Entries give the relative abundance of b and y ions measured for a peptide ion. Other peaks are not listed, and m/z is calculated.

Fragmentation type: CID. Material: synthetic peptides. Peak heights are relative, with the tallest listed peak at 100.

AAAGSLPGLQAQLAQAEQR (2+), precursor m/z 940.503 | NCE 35
271.140  0.1 (b4); 303.178  3.1 (y2); 358.172  1.2 (b5); 432.220  4.6 (y3); 471.256  8.5 (b6)
503.257  11.2 (y4); 568.309  0.3 (b7); 571.799  0.2 (y10++); 625.330  0.7 (b8); 628.341  0.3 (y11++)
631.316  12.9 (y5); 702.353  20.0 (y6); 705.378  43.6 (y13++); 738.414  3.6 (b9); 761.920  10.8 (y14++)
805.436  1.1 (y15++); 815.437  11.7 (y7); 833.947  4.8 (y16++); 866.473  5.7 (b10); 869.466  9.8 (y17++)
904.984  0.3 (y18++); 943.496  0.6 (y8); 1014.533  19.1 (y9); 1065.569  4.5 (b12); 1142.591  17.7 (y10)
1178.653  6.8 (b13); 1249.690  4.8 (b14); 1255.675  3.2 (y11); 1312.697  4.2 (y12); 1377.749  7.9 (b15)
1409.750  100.0 (y13); 1448.786  4.5 (b16); 1522.834  2.3 (y14); 1577.828  3.5 (b17); 1609.866  0.2 (y15)
1666.887  0.2 (y16); 1705.887  2.0 (b18)

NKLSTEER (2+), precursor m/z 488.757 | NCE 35
175.119  4.1 (y1); 222.134  0.1 (b4++); 243.145  23.2 (b2); 304.162  21.0 (y2); 311.146  0.7 (y5++)
337.179  0.3 (b6++); 356.229  30.6 (b3); 431.735  20.3 (y7++); 433.204  4.6 (y3); 443.261  7.5 (b4)
534.252  7.9 (y4); 544.309  1.2 (b5); 621.284  85.5 (y5); 673.352  10.5 (b6); 734.368  100.0 (y6)
802.394  2.7 (b7); 862.463  0.3 (y7)

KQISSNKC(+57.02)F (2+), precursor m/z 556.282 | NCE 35
166.086  2.3 (y1); 257.161  7.2 (b2); 326.117  59.6 (y2); 328.147  0.3 (y5++); 370.245  22.5 (b3)
393.727  1.6 (b7++); 428.205  2.5 (y7++); 454.212  6.5 (y3); 457.277  8.4 (b4); 473.742  99.7 (b8++)
492.234  1.8 (y8++); 544.309  3.4 (b5); 568.255  3.7 (y4); 655.287  17.6 (y5); 658.352  9.4 (b6)
742.319  59.9 (y6); 786.447  100.0 (b7); 855.403  63.4 (y7); 983.461  43.8 (y8)

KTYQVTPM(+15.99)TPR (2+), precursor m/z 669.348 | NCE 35
230.150  5.2 (b2); 272.172  6.8 (y2); 309.157  2.4 (y5++); 361.198  0.3 (b6++); 373.219  3.7 (y3)
393.213  10.8 (b3); 409.215  0.3 (y7++); 473.245  1.7 (y8++); 483.242  1.0 (b8++); 520.255  2.7 (y4)
521.272  5.2 (b4); 533.766  0.5 (b9++); 554.776  7.6 (y9++); 605.300  4.4 (y10++); 617.308  91.2 (y5)
620.340  38.2 (b5); 718.355  100.0 (y6); 721.388  24.8 (b6); 817.424  62.5 (y7); 818.441  16.8 (b7)
945.482  21.3 (y8); 965.476  2.7 (b8); 1066.524  4.0 (b9); 1108.546  42.3 (y9); 1163.577  0.7 (b10)
1209.593  40.0 (y10)

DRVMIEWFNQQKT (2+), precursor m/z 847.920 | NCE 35
248.160  1.8 (y2); 272.135  2.3 (b2); 371.204  6.9 (b3); 376.219  2.2 (y3); 383.198  0.4 (y6++)
476.238  0.2 (y7++); 502.244  13.1 (b4); 504.278  2.1 (y4); 539.263  1.1 (b8++); 596.284  1.9 (b9++)
597.301  1.5 (y9++); 615.328  41.8 (b5); 618.321  12.0 (y5); 660.314  8.0 (b10++); 662.821  0.3 (y10++)
712.356  2.2 (y11++); 724.343  9.3 (b11++); 744.371  74.1 (b6); 765.389  18.2 (y6); 788.390  19.7 (b12++)
790.406  100.0 (y12++); 930.450  57.1 (b7); 951.468  28.3 (y7); 1077.519  53.3 (b8); 1080.511  16.8 (y8)
1191.562  32.0 (b9); 1193.595  7.2 (y9); 1319.620  34.4 (b10); 1324.635  2.7 (y10); 1423.704  3.7 (y11)
1447.679  47.8 (b11); 1575.774  0.3 (b12)

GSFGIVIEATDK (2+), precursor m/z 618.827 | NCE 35
262.140  4.5 (y2); 292.129  1.1 (b3); 349.151  6.1 (b4); 363.187  9.9 (y3); 388.213  0.4 (y7++)
434.225  35.7 (y4); 462.235  32.1 (b5); 473.266  0.2 (y9++); 546.800  21.0 (y10++); 561.303  23.5 (b6)
563.267  26.2 (y5); 590.316  1.6 (y11++); 674.387  16.8 (b7); 676.351  50.2 (y6); 775.420  100.0 (y7)
803.430  19.0 (b8); 874.467  9.8 (b9); 888.504  10.9 (y8); 945.525  19.7 (y9); 975.515  5.9 (b10)
1090.542  2.3 (b11); 1092.594  2.4 (y10)

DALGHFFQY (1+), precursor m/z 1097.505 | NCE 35
310.140  0.4 (y2); 357.177  0.3 (b4); 457.208  1.3 (y3); 494.236  23.6 (b5); 604.277  2.5 (y4)
641.304  71.5 (b6); 741.336  15.1 (y5); 788.373  66.2 (b7); 798.357  21.2 (y6); 911.441  18.8 (y7)
916.431  100.0 (b8); 982.478  21.2 (y8)

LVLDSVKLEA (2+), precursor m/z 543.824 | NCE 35
213.160  44.3 (b2); 219.098  2.6 (y2); 323.692  0.2 (y6++); 326.244  10.6 (b3); 332.182  4.1 (y3)
378.237  0.3 (b7++); 381.206  0.9 (y7++); 437.748  14.1 (y8++); 441.271  11.3 (b4); 460.277  13.0 (y4)
487.282  1.8 (y9++); 499.300  87.7 (b9++); 528.303  5.8 (b5); 559.345  10.9 (y5); 627.371  14.4 (b6)
646.377  18.4 (y6); 755.466  6.9 (b7); 761.404  35.7 (y7); 868.550  16.9 (b8); 874.488  100.0 (y8)
973.556  2.4 (y9); 997.593  12.9 (b9)

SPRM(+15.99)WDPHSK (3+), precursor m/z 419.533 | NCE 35
147.113  1.5 (y1); 171.100  0.5 (b3++); 185.092  1.1 (b2); 186.106  0.7 (y3++); 234.632  100.0 (y4++)
244.618  1.5 (b4++); 292.145  1.6 (y5++); 337.658  5.9 (b5++); 341.193  2.3 (b3); 371.204  7.2 (y3)
385.185  1.6 (y6++); 395.171  92.8 (b6++); 443.697  0.4 (b7++); 458.703  0.4 (y7++); 468.257  50.7 (y4)
488.229  3.6 (b4); 512.227  6.6 (b8++); 536.753  5.4 (y8++); 583.283  4.2 (y5); 585.280  5.1 (y9++)
674.308  1.1 (b5); 769.363  1.0 (y6); 789.335  38.1 (b6); 886.388  0.2 (b7)